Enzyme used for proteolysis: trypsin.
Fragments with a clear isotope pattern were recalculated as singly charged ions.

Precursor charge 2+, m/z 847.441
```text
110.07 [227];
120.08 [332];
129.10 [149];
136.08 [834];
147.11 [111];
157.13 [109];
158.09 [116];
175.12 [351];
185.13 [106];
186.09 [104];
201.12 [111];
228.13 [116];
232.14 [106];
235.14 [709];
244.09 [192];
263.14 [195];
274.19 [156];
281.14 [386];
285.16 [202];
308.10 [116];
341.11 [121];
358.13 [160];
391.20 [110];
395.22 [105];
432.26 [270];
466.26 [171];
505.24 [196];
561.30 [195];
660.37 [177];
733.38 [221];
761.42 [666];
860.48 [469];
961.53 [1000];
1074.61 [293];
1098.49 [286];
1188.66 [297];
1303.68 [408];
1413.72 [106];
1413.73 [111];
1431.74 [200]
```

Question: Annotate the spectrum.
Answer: Imm-Y = 136.08 | y1-17 = 158.09 | y1 = 175.12 | internal TV = 201.12 | internal VQ = 228.13 | y2 = 232.14 | a2 = 235.14 | internal QD = 244.09 | b2 = 263.14 | internal QDN = 358.13 | b3 = 391.20 | y4 = 432.26 | y5 = 561.30 | y6 = 660.37 | y7 = 761.42 | y8 = 860.48 | y9 = 961.53 | y10 = 1074.61 | y11 = 1188.66 | y12 = 1303.68 | y13-18 = 1413.73 | y13 = 1431.74

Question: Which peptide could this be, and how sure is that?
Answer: {"YVQDNLTVTVESLGR": "99%"}